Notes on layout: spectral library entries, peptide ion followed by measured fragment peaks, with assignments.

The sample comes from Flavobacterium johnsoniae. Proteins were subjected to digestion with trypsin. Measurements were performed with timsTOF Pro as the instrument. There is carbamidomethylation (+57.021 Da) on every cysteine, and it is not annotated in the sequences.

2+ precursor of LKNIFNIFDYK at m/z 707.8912
226.159 2
242.186 4 b2
243.185 5
277.148 2
310.167 6
310.443 2
315.204 4
331.185 3
332.572 3
334.133 4
342.179 3
356.234 2 b3
357.230 3
367.196 5
368.191 4
372.174 3
376.202 2
379.199 3
384.219 10
392.223 2
404.208 5
424.299 3
425.199 8 y3
450.266 4
456.288 2
469.314 3 b4
471.323 4
477.241 4
480.189 4
489.243 2 int(NIFN)
491.227 3
503.300 4 int(KNIF)
531.296 2
565.304 3
568.279 3
572.271 14 y4
587.304 7 y9 2+
589.391 3
591.381 2
593.308 4
600.321 4
602.317 3
607.364 4
613.299 2
613.420 2
616.379 9 b5
627.363 3
635.356 3
637.295 4
640.303 3
657.332 4
667.353 4 y5-H2O
668.302 4
674.272 2
682.376 3
685.354 9 y5
685.374 4
686.407 3
699.395 4
713.354 3
713.397 3 b6-NH3
713.871 2
730.408 7
731.436 5
732.406 3
733.362 3
798.487 3
799.400 12 y6
800.422 3
813.503 3
816.450 2
822.433 4
826.475 2 b7-NH3
838.391 3
847.512 2
878.506 2
929.453 2 y7-NH3
931.530 3
941.970 3
946.412 3
946.465 59 y7
974.521 2
975.486 2
991.545 5
992.578 2
1013.591 5
1060.553 18
1061.581 2
1063.547 3
1071.577 3
1088.575 6 b9-NH3
1105.614 24 b9
1138.570 3
1157.570 4
1173.588 60 y9
1174.531 2
1190.660 2
1301.688 49 y10
1397.745 14
1414.780 100 parent
Confidence: very strong